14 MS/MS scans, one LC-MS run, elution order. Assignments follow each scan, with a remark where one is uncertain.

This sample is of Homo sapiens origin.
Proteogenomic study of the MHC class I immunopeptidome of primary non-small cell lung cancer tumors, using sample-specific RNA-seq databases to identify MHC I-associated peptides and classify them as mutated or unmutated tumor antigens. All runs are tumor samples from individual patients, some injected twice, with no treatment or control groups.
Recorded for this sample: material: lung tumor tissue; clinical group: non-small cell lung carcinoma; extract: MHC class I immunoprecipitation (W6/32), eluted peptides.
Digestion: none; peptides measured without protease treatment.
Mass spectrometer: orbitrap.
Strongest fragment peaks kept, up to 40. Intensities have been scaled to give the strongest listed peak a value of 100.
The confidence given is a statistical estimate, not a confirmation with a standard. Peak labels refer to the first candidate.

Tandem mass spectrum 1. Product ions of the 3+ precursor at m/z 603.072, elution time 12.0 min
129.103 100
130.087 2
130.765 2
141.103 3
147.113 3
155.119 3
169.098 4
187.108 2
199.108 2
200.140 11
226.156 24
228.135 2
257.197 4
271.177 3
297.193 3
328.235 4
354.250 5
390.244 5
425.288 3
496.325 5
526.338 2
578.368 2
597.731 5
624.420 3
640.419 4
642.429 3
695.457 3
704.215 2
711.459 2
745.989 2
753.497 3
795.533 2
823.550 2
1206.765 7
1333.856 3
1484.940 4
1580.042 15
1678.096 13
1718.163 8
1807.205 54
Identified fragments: 141.103: b_3-H2O^2, 200.140: y_2-H2O, 297.193: b_6-H2O^2, 328.235: y_3-H2O, 425.288: b_8-H2O^2, 496.325: b_5-H2O, 642.429: y_6, 745.989: y_14-H2O^2, 795.533: b_15^2, 1580.042: y_15, 1718.163: b_16, 1807.205: parent
Sequence: KVAKSPKKAKVAKPKKA
Confidence: probable
Formula: C83H155N25O19
Calculated mass: 1806.1931 Da
Explained intensity: 35%
Backbone bonds with an ion: 4 of 16
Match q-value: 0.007
Taxon: Homo sapiens
Order not fixed by the main ion series: K1-V2, A3-V11, A12-K15

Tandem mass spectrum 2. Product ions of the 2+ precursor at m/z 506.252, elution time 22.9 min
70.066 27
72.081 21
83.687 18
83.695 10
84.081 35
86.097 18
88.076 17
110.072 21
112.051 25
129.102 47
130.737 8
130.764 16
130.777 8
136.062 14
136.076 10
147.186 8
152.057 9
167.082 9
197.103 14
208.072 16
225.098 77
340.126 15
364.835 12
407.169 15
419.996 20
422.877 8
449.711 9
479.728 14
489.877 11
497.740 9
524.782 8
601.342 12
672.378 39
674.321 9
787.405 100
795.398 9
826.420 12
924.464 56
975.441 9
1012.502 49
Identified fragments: 86.097: Imm-L/I, 110.072: Imm-H, 197.103: a_2, 225.098: b_2, 340.126: b_3, 497.740: parent-NH3^2, 601.342: y_5, 672.378: y_6, 787.405: y_7, 924.464: y_8
Sequence: SHDANAQRL
Confidence: confident
Formula: C40H66N16O15
Calculated mass: 1010.4894 Da
Explained intensity: 43%
Backbone bonds with an ion: 4 of 8
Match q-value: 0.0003
Taxon: Homo sapiens
Order not fixed by the main ion series: N5-L9

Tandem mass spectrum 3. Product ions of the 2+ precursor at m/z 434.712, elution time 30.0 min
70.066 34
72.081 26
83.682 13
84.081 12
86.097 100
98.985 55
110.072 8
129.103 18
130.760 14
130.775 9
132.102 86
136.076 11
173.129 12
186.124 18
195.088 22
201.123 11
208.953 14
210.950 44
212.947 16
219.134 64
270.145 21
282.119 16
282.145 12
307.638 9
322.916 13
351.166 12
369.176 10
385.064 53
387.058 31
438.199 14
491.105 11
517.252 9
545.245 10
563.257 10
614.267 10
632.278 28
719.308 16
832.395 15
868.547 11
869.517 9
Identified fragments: 70.066: Imm-P, 86.097: Imm-L/I, 110.072: Imm-H, 132.102: y_1, 195.088: b_2, 201.123: y_2-H2O, 219.134: y_2, 282.119: b_3, 282.145: int(SPP), 369.176: int(SPPS), 545.245: b_6-H2O, 563.257: b_6, 632.278: b_7-H2O, 719.308: b_8-H2O
Sequence: GHSPPSSSL
Confidence: confident
Formula: C36H57N11O14
Calculated mass: 867.4086 Da
Explained intensity: 47%
Backbone bonds with an ion: 5 of 8
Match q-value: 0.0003
Taxon: Homo sapiens
Order not fixed by the main ion series: G1-H2, P4-S6

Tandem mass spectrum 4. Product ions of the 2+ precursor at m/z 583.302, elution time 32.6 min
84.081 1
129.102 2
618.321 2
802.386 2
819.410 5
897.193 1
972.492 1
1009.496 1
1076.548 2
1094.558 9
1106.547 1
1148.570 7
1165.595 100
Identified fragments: 618.321: y_6, 802.386: b_6-NH3, 819.410: b_6, 972.492: b_8-NH3, 1009.496: y_9, 1076.548: b_9, 1165.595: parent
Sequence: RLYDRDVASA
Confidence: probable
Formula: C49H80N16O17
Calculated mass: 1164.5887 Da
Explained intensity: 84%
Backbone bonds with an ion: 4 of 9
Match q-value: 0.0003
Taxon: Homo sapiens
Order not fixed by the main ion series: L2-D4, R5-D6, V7-S9

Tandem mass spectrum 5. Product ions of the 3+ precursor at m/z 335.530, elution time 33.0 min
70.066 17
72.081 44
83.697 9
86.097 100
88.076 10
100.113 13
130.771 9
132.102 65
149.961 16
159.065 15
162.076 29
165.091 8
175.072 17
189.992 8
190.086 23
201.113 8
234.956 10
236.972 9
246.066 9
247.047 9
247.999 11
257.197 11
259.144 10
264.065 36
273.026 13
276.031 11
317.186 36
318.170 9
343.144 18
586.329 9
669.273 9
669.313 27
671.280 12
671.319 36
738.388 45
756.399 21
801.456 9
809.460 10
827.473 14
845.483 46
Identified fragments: 72.081: Imm-V, 86.097: Imm-L/I, 132.102: y_1, 586.329: b_5, 756.399: b_7-H2O
Sequence: TREKASTVL
Confidence: probable
Formula: C42H77N13O15
Calculated mass: 1003.5662 Da
Explained intensity: 29%
Backbone bonds with an ion: 2 of 8
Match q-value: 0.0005
Taxon: Homo sapiens
Order not fixed by the main ion series: T1-A5, S6-V8

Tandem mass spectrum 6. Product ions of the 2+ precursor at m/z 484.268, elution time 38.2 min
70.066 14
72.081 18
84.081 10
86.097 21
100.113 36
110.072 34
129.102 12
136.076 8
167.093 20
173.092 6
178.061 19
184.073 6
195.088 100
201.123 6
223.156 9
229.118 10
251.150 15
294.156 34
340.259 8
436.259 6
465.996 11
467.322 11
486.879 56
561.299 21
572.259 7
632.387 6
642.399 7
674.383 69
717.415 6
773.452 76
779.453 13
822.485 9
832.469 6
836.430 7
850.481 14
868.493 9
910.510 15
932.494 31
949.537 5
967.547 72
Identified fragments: 72.081: Imm-V, 86.097: Imm-L/I, 110.072: Imm-H, 167.093: a_2, 195.088: b_2, 201.123: int(DL-CO), 229.118: int(DL), 294.156: b_3, 561.299: y_5, 674.383: y_6, 773.452: y_7, 910.510: y_8
Sequence: GHVLTRDLG
Confidence: possible
Other contenders: GHVISRDAL, unlikely

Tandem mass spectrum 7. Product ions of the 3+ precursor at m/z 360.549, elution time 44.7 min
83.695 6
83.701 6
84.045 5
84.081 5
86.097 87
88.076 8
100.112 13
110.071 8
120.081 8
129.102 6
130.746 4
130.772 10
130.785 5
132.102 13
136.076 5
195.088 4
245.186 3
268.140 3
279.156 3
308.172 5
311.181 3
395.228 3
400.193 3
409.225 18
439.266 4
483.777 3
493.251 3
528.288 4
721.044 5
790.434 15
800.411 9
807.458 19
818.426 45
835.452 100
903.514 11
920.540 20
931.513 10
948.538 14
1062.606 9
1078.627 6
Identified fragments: 84.045: Imm-Q-NH3, 84.081: Imm-K-NH3, 86.097: Imm-L/I, 110.071: Imm-H, 132.102: y_1, 195.088: int(GH), 245.186: y_2, 268.140: b_2-NH3, 308.172: int(LGH), 400.193: b_3, 409.225: b_7-H2O^2, 439.266: y_4, 528.288: b_4, 807.458: a_7, 818.426: b_7-NH3, 835.452: b_7, 920.540: a_8, 931.513: b_8-NH3, 948.538: b_8
Sequence: QRDKLGHIL
Confidence: confident
Formula: C47H82N16O13
Calculated mass: 1078.6247 Da
Explained intensity: 72%
Backbone bonds with an ion: 5 of 8
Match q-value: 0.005
Taxon: Homo sapiens
Order not fixed by the main ion series: Q1-D3, G6-H7

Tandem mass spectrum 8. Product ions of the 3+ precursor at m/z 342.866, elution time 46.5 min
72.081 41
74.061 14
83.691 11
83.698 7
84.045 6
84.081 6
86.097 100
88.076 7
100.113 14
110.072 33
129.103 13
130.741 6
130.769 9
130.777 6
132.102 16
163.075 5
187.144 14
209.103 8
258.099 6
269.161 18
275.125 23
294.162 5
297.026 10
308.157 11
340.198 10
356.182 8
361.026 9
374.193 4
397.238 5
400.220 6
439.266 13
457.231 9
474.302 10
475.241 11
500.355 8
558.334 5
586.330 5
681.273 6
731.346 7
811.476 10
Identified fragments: 72.081: Imm-V, 74.061: Imm-T, 86.097: Imm-L/I, 110.072: Imm-H, 132.102: y_1, 209.103: int(AH), 269.161: y_2, 275.125: b_2, 340.198: y_3, 356.182: b_3-H2O, 374.193: b_3, 439.266: y_4, 457.231: b_4-H2O, 475.241: b_4
Sequence: HHVTIVAHL
Confidence: confident
Formula: C47H75N15O11
Calculated mass: 1025.5770 Da
Explained intensity: 60%
Backbone bonds with an ion: 7 of 8
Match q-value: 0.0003
Taxon: Homo sapiens
Order not fixed by the main ion series: none

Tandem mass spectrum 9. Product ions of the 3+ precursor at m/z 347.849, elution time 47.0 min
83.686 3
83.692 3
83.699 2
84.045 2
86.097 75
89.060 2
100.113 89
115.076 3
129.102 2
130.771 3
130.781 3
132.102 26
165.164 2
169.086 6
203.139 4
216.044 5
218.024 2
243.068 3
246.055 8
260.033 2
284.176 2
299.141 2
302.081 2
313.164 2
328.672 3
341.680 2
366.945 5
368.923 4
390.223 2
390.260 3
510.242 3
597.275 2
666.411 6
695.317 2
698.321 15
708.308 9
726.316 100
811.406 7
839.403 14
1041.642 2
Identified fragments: 84.045: Imm-E-H2O, 86.097: Imm-L/I, 132.102: y_1, 203.139: y_2, 299.141: b_5^2, 510.242: b_4, 597.275: b_5, 698.321: a_6, 708.308: b_6-H2O, 726.316: b_6, 811.406: a_7, 839.403: b_7
Sequence: HRTDSEIAL
Confidence: confident
Formula: C43H72N14O16
Calculated mass: 1040.5251 Da
Explained intensity: 60%
Backbone bonds with an ion: 5 of 8
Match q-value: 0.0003
Taxon: Homo sapiens
Order not fixed by the main ion series: H1-D4

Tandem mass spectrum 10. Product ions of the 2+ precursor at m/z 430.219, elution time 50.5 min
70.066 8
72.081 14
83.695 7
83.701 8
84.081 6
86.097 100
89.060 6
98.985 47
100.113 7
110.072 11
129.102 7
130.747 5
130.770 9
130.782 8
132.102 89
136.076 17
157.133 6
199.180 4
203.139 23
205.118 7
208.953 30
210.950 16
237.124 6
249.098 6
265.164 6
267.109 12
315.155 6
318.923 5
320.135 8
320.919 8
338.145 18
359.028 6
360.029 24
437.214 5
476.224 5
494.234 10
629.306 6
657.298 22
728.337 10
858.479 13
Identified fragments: 72.081: Imm-V, 86.097: Imm-L/I, 110.072: Imm-H, 132.102: y_1, 136.076: Imm-Y, 203.139: y_2, 249.098: b_2-H2O, 267.109: b_2, 320.135: b_3-H2O, 338.145: b_3, 437.214: b_4, 476.224: b_5-H2O, 494.234: b_5, 629.306: a_6, 657.298: b_6, 728.337: b_7
Sequence: EHAVGYAL
Confidence: confident
Formula: C39H58N10O12
Calculated mass: 858.4236 Da
Explained intensity: 58%
Backbone bonds with an ion: 6 of 7
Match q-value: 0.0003
Taxon: Homo sapiens
Order not fixed by the main ion series: E1-H2

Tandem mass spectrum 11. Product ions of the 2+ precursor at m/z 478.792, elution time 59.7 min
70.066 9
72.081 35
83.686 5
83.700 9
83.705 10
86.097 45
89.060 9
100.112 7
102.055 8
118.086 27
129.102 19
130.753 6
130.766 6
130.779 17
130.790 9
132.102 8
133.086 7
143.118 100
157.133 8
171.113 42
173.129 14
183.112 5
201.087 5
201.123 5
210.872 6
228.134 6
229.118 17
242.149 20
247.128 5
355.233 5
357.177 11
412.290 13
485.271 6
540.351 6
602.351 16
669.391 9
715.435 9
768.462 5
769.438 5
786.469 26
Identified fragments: 72.081: Imm-V, 86.097: Imm-L/I, 102.055: Imm-E, 118.086: y_1, 143.118: a_2, 171.113: b_2, 228.134: int(VQ), 229.118: y_2-H2O, 242.149: b_3, 247.128: y_2, 355.233: b_4, 357.177: y_3-H2O, 412.290: int(ALKV), 485.271: int(KVQE), 602.351: y_5, 715.435: y_6, 768.462: y_7-H2O, 769.438: y_7-NH3, 786.469: y_7
Sequence: GLALKVQEV
Confidence: confident
Formula: C43H77N11O13
Calculated mass: 955.5702 Da
Explained intensity: 69%
Backbone bonds with an ion: 5 of 8
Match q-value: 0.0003
Taxon: Homo sapiens
Order not fixed by the main ion series: G1-L2, K5-Q7

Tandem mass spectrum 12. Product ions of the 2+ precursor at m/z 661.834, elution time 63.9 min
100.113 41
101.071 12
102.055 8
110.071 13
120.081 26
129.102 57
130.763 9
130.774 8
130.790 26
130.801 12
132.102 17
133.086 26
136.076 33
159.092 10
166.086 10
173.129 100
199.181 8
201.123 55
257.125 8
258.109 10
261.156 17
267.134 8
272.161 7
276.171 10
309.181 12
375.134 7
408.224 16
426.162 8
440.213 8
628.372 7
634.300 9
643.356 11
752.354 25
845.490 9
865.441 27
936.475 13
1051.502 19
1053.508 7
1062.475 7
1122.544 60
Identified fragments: 102.055: Imm-E, 120.081: Imm-F, 173.129: a_2, 201.123: b_2, 258.109: int(ADA), 261.156: y_2, 272.161: b_3, 276.171: int(FK), 408.224: y_3, 440.213: b_5-H2O, 752.354: y_6, 865.441: y_7, 936.475: y_8, 1051.502: y_9, 1122.544: y_10
Sequence: SLADAINTEFKN
Confidence: confident
Formula: C57H91N15O21
Calculated mass: 1321.6514 Da
Explained intensity: 52%
Backbone bonds with an ion: 7 of 11
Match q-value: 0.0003
Taxon: Homo sapiens
Order not fixed by the main ion series: S1-L2, N7-E9, K11-N12

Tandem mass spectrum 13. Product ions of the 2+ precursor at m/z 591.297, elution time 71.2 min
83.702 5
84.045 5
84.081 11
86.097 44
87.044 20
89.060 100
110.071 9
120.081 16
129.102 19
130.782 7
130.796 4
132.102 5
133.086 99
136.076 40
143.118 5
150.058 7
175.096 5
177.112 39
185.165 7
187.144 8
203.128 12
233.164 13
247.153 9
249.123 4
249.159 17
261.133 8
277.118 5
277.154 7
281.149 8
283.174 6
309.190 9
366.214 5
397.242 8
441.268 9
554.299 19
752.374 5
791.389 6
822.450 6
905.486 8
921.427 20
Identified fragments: 84.045: Imm-E-H2O, 86.097: Imm-L/I, 110.071: Imm-H, 120.081: Imm-F, 132.102: y_1, 233.164: a_2, 366.214: y_3, 921.427: y_8
Sequence: FLPEDDVPHL
Confidence: probable
Formula: C55H80N12O17
Calculated mass: 1180.5764 Da
Explained intensity: 18%
Backbone bonds with an ion: 3 of 9
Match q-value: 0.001
Taxon: Homo sapiens
Order not fixed by the main ion series: F1-L2, P3-V7, P8-H9

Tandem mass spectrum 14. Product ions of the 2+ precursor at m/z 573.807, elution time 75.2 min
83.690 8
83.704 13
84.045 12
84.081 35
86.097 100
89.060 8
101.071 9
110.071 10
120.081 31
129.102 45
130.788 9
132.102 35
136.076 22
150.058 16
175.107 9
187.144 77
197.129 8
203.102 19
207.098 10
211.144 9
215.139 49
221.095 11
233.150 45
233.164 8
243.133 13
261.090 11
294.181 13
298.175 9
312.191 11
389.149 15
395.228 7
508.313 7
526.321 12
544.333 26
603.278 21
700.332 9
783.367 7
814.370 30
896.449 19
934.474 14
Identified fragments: 84.045: Imm-E-H2O, 86.097: Imm-L/I, 101.071: Imm-Q, 132.102: y_1, 175.107: int(TT-CO), 187.144: a_2, 197.129: b_2-H2O, 203.102: int(TT), 211.144: int(PL), 215.139: b_2, 233.150: y_2, 261.090: int(ME), 294.181: int(PLT-H2O), 312.191: int(PLT), 389.149: int(MEQ), 526.321: y_5-H2O, 544.333: y_5, 603.278: b_5, 700.332: b_6, 896.449: b_8-H2O
Sequence: TLMEQPLTTL
Confidence: confident
Formula: C50H87N11O17S
Calculated mass: 1145.6002 Da
Explained intensity: 62%
Backbone bonds with an ion: 5 of 9
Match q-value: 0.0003
Taxon: Homo sapiens
Order not fixed by the main ion series: T1-L2, M3-Q5, L7-T8